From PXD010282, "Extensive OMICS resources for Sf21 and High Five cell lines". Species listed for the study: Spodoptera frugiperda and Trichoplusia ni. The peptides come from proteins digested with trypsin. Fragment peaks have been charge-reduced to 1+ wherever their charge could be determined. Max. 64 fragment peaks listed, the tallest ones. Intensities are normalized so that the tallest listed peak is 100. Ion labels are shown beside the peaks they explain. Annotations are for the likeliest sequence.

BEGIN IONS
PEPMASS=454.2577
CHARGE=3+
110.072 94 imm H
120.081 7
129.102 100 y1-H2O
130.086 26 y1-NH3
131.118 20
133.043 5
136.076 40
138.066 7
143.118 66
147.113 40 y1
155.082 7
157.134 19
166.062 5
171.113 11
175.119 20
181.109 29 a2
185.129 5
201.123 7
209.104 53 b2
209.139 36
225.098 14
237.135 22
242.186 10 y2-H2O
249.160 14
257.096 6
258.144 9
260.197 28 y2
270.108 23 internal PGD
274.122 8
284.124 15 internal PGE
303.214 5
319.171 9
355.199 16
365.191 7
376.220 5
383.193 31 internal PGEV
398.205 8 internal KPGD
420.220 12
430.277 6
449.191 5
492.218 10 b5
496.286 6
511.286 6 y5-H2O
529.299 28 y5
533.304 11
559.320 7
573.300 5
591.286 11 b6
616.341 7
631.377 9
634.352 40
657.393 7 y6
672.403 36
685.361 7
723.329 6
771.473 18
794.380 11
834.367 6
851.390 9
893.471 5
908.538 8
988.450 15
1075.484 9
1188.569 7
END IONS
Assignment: HAPGEVIKPGDLK - confident, 99%
Precursor error: +0.2 ppm
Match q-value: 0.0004
Precursor neutral mass: 1359.751 Da
Order not fixed by the main ion series: H1-A2, P3-E5, P9-D11